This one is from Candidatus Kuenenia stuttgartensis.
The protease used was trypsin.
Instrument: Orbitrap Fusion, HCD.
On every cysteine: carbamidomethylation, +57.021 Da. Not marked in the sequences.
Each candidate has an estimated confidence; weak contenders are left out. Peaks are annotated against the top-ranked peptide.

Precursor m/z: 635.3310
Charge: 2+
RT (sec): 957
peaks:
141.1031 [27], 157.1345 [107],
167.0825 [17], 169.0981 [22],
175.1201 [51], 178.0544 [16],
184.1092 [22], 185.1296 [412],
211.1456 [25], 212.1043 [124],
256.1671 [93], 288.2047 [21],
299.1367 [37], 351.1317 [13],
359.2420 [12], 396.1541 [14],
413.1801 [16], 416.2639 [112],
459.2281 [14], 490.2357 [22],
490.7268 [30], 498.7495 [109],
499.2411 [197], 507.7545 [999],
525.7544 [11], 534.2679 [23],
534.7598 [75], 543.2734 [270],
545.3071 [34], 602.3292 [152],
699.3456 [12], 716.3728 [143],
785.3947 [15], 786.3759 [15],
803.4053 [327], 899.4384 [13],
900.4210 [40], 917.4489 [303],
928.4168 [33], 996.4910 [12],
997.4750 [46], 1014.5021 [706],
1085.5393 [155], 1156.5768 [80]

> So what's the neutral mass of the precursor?
First m/z − 1.00728, then × 2: 1268.647 Da.

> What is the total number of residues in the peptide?
Number of residues: 13.

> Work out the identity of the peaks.
507.7545 = y10²⁺, 1014.5021 = y10, 185.1296 = b2, 803.4053 = y8, 917.4489 = y9, 543.2734 = y11²⁺, 499.2411 = y10-NH3²⁺, 1085.5393 = y11, 602.3292 = y6, 716.3728 = y7, 212.1043 = PN internal, 416.2639 = y4, 498.7495 = y10-H2O²⁺, 157.1345 = a2, 256.1671 = b3, 1156.5768 = y12, 534.7598 = y11-NH3²⁺, 175.1201 = y1, 997.4750 = y10-NH3, 900.4210 = y9-NH3, 299.1367 = PNS internal, 545.3071 = y5, 141.1031 = AP-CO internal, 534.2679 = y11-H2O²⁺, 169.0981 = AP internal, 184.1092 = PN-CO internal, 288.2047 = y2, 413.1801 = PNSN internal, 786.3759 = y8-NH3, 785.3947 = y8-H2O, 459.2281 = y9²⁺, 899.4384 = y9-H2O, 699.3456 = y7-NH3, 996.4910 = y10-H2O, 359.2420 = y3

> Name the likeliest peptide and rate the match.
IAAPNSNGEGAIR
Conf.: secure
Alternatives: -

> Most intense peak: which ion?
m/z 507.7545, ion y10²⁺, the last 10 residues (PNSNGEGAIR), charge 2+.